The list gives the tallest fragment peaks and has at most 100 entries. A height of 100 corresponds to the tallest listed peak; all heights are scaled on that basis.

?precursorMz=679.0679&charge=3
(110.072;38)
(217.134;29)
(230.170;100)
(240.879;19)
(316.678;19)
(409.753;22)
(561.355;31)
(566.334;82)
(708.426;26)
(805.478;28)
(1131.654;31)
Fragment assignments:
230.170	whole tag
566.334	b(6)++
561.355	y(4)+
1131.654	b(6)+
805.478	y(6)+
708.426	y(5)+
409.753	b(3)++
ID: (+229.16)-K(+229.16)C(+57.02)AVVDVPFGGAK(+229.16)
Conf.: 90%
Elemental formula: C84[13C]12H158N19[15N]3O23S; Theoretical neutral mass: 2034.1905 Da; Precursor error: -4.2 ppm; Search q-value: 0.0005; Residues whose order the peaks leave open: K1-A3, V4-D6, G10-K13

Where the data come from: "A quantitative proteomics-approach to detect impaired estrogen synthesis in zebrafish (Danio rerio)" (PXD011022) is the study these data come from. Sample source (organism): Danio rerio. Sample conditions: material: liver; time: 21 days exposure. enzyme=trypsin. Instrument of acquisition: Q Exactive.